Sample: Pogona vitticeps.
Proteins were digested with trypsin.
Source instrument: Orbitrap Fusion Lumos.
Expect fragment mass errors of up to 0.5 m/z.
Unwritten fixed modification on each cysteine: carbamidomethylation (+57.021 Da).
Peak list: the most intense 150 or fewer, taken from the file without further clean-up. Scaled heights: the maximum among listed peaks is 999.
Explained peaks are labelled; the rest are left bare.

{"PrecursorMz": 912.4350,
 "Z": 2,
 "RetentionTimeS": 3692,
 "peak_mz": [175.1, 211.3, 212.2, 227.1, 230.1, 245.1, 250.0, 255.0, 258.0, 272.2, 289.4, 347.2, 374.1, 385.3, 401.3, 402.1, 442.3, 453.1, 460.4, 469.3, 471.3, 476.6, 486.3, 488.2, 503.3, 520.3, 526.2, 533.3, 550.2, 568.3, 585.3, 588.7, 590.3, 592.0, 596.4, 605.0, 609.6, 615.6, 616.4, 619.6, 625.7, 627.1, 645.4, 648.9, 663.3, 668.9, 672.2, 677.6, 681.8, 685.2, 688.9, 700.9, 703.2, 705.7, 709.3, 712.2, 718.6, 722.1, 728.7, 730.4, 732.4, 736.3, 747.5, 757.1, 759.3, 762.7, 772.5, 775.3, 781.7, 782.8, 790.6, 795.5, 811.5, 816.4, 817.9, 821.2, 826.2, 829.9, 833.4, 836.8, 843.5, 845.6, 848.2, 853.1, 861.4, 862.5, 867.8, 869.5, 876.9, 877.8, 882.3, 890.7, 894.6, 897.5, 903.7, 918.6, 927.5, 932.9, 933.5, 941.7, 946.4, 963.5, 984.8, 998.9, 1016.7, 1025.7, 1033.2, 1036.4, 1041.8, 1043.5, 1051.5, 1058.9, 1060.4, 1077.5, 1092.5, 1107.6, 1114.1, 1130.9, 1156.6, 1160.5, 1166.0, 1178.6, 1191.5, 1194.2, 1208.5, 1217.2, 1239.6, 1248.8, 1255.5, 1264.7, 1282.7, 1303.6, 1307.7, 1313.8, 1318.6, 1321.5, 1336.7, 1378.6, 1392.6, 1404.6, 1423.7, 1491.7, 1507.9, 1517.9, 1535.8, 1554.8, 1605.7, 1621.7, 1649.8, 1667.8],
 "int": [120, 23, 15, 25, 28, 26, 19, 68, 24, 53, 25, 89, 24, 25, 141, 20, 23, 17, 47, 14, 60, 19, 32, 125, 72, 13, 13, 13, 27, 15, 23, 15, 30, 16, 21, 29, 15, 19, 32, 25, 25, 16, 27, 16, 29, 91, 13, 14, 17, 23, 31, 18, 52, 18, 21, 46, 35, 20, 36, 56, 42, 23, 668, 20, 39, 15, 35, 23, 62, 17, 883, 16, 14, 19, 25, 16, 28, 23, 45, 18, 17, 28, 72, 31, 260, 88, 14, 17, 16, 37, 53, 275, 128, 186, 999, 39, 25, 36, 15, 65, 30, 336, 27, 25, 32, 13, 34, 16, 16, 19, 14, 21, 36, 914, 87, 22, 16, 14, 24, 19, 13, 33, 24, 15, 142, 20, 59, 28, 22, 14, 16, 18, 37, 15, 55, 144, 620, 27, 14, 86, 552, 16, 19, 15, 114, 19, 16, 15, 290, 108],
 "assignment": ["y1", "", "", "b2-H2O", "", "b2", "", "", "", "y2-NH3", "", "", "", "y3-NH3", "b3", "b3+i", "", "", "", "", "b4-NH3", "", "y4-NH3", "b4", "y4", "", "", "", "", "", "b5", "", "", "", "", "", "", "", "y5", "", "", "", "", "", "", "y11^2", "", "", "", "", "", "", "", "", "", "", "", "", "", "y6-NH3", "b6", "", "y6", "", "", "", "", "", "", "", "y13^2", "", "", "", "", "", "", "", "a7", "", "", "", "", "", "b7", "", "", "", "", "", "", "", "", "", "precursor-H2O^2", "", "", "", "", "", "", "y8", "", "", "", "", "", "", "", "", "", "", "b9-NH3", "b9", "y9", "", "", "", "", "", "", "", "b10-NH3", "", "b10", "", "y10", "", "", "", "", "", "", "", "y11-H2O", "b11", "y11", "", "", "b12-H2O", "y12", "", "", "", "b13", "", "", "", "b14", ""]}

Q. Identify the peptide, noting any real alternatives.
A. [Acetyl]-SDRSPFETDMLTLNR
Assignment confidence: 0.99

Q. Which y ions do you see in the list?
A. y1, y4, y5, y6, y8, y9, y10, y11, y12 and y13.

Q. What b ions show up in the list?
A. b2, b3, b4, b5, b6, b7, b9, b10, b11, b13 and b14.

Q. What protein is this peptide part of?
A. Fructose-1,6-bisphosphatase isozyme 2 (LOC110085542, A0A6J0UN65), residues 2 to 16.

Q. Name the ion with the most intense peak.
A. m/z 903.7 is labelled precursor-H2O^2, which refers to the whole peptide after loss of water.